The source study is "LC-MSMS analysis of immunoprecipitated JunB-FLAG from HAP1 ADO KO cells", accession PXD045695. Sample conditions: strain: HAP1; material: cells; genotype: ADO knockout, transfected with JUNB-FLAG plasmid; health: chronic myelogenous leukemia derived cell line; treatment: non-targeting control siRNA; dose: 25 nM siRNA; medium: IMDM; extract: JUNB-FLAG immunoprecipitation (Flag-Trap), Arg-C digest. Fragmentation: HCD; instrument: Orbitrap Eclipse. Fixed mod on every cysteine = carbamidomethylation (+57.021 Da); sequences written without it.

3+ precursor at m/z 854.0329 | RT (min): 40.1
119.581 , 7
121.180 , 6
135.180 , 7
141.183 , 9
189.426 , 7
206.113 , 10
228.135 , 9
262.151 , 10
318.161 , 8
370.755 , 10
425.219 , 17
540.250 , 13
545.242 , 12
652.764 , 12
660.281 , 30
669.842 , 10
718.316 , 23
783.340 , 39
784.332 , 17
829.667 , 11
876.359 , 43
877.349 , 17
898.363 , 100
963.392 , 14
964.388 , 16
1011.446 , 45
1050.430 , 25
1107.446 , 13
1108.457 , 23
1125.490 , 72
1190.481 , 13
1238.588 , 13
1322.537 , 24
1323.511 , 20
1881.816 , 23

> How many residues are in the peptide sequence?
Number of residues: 22.

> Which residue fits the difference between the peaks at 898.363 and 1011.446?
The interval measures 113.083 and matches leucine or isoleucine (L/I), residue mass 113.084.

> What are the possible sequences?
- RSWDDSESSGTNLNIDNEDYSR: near certain

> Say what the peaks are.
int NL at 228.135; y2 at 262.151; y3 at 425.219; y4 at 540.250; b12-H2O++ at 652.764; b5 at 660.281; b13++ at 718.316; y6 at 783.340; b7 at 876.359; y7 at 898.363; b8 at 963.392; b8 M+1 at 964.388; y8 at 1011.446; b9 at 1050.430; b10 at 1107.446; y9-NH3 at 1108.457; y9 at 1125.490; b11-H2O at 1190.481; y10 at 1238.588; b12 at 1322.537

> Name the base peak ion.
m/z: 898.363 | Ion: y7 | Description: the last 7 residues (DNEDYSR), charge 1+